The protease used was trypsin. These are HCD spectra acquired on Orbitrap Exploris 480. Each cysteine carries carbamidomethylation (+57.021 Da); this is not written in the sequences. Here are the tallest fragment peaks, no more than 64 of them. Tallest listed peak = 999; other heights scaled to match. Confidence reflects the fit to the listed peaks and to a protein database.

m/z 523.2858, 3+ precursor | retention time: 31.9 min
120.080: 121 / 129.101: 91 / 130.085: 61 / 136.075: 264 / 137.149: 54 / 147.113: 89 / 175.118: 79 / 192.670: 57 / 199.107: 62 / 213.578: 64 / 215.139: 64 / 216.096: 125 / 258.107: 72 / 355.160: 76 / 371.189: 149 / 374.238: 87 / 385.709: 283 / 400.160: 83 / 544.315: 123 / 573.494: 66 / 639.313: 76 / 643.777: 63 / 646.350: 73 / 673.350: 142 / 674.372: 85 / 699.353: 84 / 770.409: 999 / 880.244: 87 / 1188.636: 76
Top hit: IAGELSQVPEQIQR, 0.90
Modifications: none | Calculated mass: 1566.8366 Da | Intensity explained: 57% | Cleavages seen: 6 of 13 | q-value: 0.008 | Precursor neutral mass: 1566.836 Da | Order taken from the database: I1-E4, L5-Q7, Q11-Q13
Interpreted peaks: 175.12 = y1; 544.32 = y4; 673.35 = y5; 770.41 = y6; 385.71 = y6^2; 371.19 = b4; 699.35 = b7; 216.10 = int(SQ); 258.11 = int(EQ); 355.16 = int(PEQ)